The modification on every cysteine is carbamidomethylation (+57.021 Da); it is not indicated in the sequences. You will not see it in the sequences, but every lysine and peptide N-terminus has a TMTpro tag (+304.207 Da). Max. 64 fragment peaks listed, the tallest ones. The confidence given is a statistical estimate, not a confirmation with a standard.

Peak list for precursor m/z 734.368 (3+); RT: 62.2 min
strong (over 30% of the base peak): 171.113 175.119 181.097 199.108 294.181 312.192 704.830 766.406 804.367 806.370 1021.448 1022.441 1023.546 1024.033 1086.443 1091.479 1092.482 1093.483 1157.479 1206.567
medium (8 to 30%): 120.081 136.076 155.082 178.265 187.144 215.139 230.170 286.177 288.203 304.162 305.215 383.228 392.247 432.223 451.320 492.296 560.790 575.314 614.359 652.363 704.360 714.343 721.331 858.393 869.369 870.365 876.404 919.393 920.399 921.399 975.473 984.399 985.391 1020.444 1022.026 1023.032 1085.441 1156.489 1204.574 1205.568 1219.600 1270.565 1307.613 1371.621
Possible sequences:
#1 SPYNPGFLYGSPTPEDR (strong, 90%)
Chemical formula: C94[13C]7H146N22[15N]2O31 | Calculated mass: 2200.0761 Da | Share of listed intensity explained: 12% | Cleavages seen: 6 of 16 | Protein: Alpha-sarcoglycan (Sgca, P82350) | Protein positions: 82-98 | Species: Mus musculus
Assigned peaks: {"120.08": "F immonium", "136.08": "Y immonium", "175.12": "y_1", "305.22": "cleaved tag", "392.25": "b_1", "652.36": "b_3", "714.34": "y_6", "766.41": "b_4", "858.39": "y_8"}

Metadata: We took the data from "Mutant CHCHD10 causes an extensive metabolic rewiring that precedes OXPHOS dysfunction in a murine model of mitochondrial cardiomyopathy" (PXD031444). The sample under study is from Mus musculus. The sample: material: heart. The sample was digested using trypsin. Mass spectrometer Orbitrap Fusion Lumos, fragmentation HCD.